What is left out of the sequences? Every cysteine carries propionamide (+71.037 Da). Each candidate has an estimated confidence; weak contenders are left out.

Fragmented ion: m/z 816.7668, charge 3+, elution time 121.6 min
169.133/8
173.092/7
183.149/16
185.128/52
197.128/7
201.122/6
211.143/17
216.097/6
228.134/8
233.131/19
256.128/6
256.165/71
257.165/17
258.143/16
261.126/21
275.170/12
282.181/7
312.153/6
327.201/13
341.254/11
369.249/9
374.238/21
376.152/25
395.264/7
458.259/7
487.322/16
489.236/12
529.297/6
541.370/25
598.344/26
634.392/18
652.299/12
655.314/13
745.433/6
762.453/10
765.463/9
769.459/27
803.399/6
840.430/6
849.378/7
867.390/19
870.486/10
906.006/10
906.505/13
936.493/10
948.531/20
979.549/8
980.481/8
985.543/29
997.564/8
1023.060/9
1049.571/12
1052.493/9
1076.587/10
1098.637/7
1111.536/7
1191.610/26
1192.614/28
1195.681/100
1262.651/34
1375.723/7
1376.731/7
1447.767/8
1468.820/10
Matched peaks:
541.370: y5
765.463: y7
985.543: y9
1098.637: y10
1195.681: y11
598.344: y11²⁺
1468.820: y14
261.126: b2
376.152: b3
489.236: b4
652.299: b5
867.390: b7
980.481: b8
197.128: b2-CH4SO
312.153: b3-CH4SO
849.378: b7-H2O
233.131: a2
282.181: PAL internal
395.264: PALL internal
655.314: PIGYSH internal
Assignment: M[Oxidation]LDLYSQISSVPIGYSHPALLK
Confidence in the match: 99%
Chemical formula: C112H178N26O33S
Precursor error: +0.6 ppm
Protein: 4-aminobutyrate aminotransferase, mitochondrial (ABAT, P80404)
Position in protein: 93-114
Organism: Homo sapiens
Precursor neutral mass: 2447.279 Da
Residues whose order the peaks leave open: M1-L2, S6-Q7, S9-V11, G14-Y15, S16-H17, P18-K22

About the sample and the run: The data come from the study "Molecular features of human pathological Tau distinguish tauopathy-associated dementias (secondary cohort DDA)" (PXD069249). Sample origin: Homo sapiens. Conditions of this sample: material: brain tissue, Brodmann area 39; extract: sarkosyl-insoluble fraction; clinical group: progressive supranuclear palsy. The proteins were cleaved with trypsin. Setup: Q Exactive HF, HCD.